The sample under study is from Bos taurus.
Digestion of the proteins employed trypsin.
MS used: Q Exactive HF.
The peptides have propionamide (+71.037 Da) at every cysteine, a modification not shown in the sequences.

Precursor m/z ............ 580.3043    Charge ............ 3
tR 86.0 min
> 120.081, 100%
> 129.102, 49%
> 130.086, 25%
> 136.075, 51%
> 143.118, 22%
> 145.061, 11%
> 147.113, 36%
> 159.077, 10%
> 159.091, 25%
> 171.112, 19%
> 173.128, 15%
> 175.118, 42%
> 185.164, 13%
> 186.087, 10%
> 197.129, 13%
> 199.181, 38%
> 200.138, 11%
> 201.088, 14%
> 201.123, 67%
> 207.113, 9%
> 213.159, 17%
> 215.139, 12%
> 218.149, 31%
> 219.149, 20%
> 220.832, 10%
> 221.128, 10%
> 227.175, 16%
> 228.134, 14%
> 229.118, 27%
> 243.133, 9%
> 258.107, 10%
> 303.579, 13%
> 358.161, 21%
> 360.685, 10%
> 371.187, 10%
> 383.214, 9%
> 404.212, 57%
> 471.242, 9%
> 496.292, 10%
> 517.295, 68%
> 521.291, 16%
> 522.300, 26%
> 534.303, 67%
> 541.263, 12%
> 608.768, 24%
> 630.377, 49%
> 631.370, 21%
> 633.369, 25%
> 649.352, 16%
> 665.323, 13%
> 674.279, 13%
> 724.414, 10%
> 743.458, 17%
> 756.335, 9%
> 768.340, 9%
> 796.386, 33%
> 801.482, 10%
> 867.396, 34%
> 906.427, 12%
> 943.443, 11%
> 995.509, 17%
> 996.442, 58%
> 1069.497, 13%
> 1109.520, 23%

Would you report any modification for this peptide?
Modifications to report: none.

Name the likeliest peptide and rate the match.
LIAHDDMAELLLGEAK
Confidence: firm, 99%

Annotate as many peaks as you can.
- 147.113: y1
- 218.149: y2
- 404.212: y4
- 517.295: y5
- 630.377: y6
- 743.458: y7
- 227.175: b2
- 665.323: b6
- 867.396: b8
- 996.442: b9
- 1109.520: b10
- 129.102: y1-H2O
- 130.086: y1-NH3
- 200.138: y2-H2O
- 201.123: y2-NH3
- 199.181: a2
- 258.107: internal GEA

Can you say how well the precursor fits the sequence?
The error is -3.5 ppm, given a calculated m/z of 580.3063.

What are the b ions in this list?
b2, b6, b8, b9 and b10.